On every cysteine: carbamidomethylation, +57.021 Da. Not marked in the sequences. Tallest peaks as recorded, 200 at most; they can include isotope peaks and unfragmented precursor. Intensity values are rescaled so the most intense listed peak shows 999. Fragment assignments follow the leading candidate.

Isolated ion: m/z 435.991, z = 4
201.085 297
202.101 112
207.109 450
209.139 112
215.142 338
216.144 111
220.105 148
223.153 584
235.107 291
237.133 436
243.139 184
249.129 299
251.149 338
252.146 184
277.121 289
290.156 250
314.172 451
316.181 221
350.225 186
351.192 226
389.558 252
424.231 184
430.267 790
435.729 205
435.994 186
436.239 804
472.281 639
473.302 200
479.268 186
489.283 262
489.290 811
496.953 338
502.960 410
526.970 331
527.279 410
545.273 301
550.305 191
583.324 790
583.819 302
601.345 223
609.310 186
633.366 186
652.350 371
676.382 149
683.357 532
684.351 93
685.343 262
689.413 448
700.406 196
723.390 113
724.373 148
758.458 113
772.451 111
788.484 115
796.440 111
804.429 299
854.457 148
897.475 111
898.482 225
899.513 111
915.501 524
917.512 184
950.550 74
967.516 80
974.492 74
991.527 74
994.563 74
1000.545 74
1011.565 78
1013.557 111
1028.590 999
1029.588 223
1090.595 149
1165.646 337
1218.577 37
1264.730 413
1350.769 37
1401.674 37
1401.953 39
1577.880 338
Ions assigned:
- y4, 489.290
- y6++, 351.192
- y8, 915.501
- y9, 1028.590
- y10, 1165.646
- y10++, 583.324
- y11, 1264.730
- y12++, 689.413
- y13+++, 502.960
- y14, 1577.880
- b2, 235.107
- y6-H2O, 683.357
- y6-NH3, 684.351
- y7-H2O, 796.440
- y8-H2O, 897.475
- y8-NH3, 898.482
- y9-NH3, 1011.565
- a2, 207.109
- precursor++++, 435.994
- AEI internal, 314.172
- y9 M+1, 1029.588
Interpretation: YAEIVHLTLPDGTRR 99%
Chemical formula: C77H125N23O23
Monoisotopic mass: 1739.9319 Da
Explained intensity: 38%
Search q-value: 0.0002

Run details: Source species: Oncorhynchus mykiss. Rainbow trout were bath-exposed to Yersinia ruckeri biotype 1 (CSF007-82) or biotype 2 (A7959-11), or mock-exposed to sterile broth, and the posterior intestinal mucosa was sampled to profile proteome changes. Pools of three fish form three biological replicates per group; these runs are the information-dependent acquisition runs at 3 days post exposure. Experimental condition: material: posterior intestinal mucosa; treatment: Yersinia ruckeri biotype 1 (CSF007-82) bath exposure; time: 3 days post exposure; extract: FASP tryptic digest. The enzyme used for digestion was trypsin. Instrument = TripleTOF 5600.